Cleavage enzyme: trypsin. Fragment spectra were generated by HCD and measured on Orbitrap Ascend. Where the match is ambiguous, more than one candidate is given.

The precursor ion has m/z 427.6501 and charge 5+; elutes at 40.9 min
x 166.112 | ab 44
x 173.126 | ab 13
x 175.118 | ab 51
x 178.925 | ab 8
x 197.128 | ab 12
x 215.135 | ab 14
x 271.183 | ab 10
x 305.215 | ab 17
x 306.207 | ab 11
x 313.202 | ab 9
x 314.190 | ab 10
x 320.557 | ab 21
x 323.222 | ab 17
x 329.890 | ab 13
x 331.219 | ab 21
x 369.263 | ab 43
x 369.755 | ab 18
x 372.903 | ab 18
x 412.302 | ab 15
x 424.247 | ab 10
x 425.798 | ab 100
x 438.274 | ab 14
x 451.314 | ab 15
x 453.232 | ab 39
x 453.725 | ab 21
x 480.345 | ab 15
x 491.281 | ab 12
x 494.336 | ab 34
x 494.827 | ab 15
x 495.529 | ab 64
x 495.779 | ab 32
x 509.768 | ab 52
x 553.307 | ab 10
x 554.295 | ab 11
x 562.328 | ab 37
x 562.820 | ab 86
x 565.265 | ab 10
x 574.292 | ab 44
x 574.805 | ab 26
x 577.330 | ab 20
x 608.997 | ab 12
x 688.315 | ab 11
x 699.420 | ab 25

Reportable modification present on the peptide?
Yes, the peptide bears a TMTpro tag on the N-terminus and a TMTpro tag on K1.

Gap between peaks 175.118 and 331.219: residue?
The peaks are 156.101 apart, matching arginine (R) with residue mass 156.101.

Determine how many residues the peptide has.
Peptide length = 12 residues.

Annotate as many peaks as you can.
175.118,y1
331.219,y2
166.112,y2++
453.232,y7++
509.768,y8++
574.292,y9++
369.263,b1++
425.798,b2++
494.336,b3++
329.890,b3+++
372.903,b4+++
314.190,y2-NH3
688.315,y5-NH3
424.247,prec-NH3^5
305.215,intact tag

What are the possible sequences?
(tmtpro)-K(tmtpro)LHELTVMQDRR 0.99

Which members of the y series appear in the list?
y1, y2, y7, y8 and y9.

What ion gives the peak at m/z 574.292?
The identity of the m/z 574.292 peak is y9++: the last 9 residues (ELTVMQDRR), charge 2+.

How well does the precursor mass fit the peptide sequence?
The calculated m/z equals 427.6540; accordingly, the error equals -9.2 ppm.